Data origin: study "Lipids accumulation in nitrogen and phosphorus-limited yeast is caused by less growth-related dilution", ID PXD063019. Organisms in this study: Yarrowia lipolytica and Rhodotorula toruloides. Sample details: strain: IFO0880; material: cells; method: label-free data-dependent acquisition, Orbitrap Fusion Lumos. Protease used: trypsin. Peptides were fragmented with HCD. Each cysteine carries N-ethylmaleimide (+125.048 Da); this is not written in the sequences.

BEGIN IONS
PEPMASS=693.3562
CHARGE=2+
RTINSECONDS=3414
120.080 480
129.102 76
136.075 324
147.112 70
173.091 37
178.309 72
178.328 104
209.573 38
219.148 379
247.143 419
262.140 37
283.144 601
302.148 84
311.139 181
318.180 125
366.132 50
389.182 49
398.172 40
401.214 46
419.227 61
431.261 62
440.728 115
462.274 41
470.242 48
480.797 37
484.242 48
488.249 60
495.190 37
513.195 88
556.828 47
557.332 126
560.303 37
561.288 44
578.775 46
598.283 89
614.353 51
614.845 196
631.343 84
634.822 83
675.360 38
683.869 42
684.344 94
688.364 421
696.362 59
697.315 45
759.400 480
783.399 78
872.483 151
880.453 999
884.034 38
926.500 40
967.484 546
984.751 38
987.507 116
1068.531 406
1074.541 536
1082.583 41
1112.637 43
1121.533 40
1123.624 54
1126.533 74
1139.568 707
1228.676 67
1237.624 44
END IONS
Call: VFATSPSSFSSLR (confidence 0.99)
PTMs: none
Formula: C62H96N16O20
Calculated monoisotopic mass: 1384.6987 Da
Backbone bonds with an ion: 6 of 12
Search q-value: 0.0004
Observed mass: 1384.698 Da
Residues whose order the peaks leave open: V1-F2, S8-R13
Peak assignments:
- 120.080: immonium F
- 173.091: internal-AT
- 219.148: a(2)
- 247.143: b(2)
- 318.180: b(3)
- 401.214: b(4)-H2O
- 419.227: b(4)
- 440.728: y(8)(2+)
- 484.242: y(9)(2+)
- 488.249: b(5)-H2O
- 561.288: y(11)-H2O(2+)
- 634.822: y(12)-H2O(2+)
- 684.344: prec-H2O(2+)
- 696.362: y(6)
- 783.399: y(7)
- 880.453: y(8)
- 967.484: y(9)
- 1068.531: y(10)
- 1139.568: y(11)
Probably mixed in: FYSDLAGAENAVK/2 at m/z 692.84, with y(1) 147.112, b(2) 311.139, b(3) 398.172, y(4) 431.261, b(4) 513.195, y(5) 560.303, y(6) 631.343, y(7) 688.364, b(6) 697.315, y(8) 759.400, y(9) 872.483, y(10) 987.507, y(11) 1074.541